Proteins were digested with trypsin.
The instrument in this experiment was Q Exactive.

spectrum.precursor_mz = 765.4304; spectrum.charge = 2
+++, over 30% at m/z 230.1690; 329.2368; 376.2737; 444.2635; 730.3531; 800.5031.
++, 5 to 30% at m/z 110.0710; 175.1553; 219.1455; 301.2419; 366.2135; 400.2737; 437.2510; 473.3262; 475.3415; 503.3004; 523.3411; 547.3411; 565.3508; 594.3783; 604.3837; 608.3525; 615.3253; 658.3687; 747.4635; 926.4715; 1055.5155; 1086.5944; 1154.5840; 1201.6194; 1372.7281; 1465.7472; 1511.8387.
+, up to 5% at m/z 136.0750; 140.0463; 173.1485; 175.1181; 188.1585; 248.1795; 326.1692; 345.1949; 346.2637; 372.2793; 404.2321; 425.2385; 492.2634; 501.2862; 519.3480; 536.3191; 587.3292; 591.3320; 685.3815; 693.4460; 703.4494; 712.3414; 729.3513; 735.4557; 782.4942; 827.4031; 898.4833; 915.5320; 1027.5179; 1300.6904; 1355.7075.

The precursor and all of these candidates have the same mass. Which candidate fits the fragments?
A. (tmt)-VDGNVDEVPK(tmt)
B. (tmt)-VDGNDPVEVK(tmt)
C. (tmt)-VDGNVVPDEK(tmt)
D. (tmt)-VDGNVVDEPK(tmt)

Option: B; peptide: (tmt)-VDGNDPVEVK(tmt).

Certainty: 99%
Interpreted peaks: b(5) = 730.3531, y(5) = 800.5031, cleaved tag = 230.1690, y(1) = 376.2737, b(2) = 444.2635, b(1) = 329.2368, y(2) = 475.3415, a(1) = 301.2419, y(3) = 604.3837, b(8) = 1055.5155, y(8) = 1086.5944, y(9) = 1201.6194, b(9) = 1154.5840, b(4) = 615.3253, b(7) = 926.4715, int PVE = 326.1692, y(6) = 915.5320, b(3) = 501.2862, a(7) = 898.4833, a(4) = 587.3292, b(6) = 827.4031, b(5)-H2O = 712.3414, y(4) = 703.4494, y(5)-H2O = 782.4942, int PVEV = 425.2385, a(8) = 1027.5179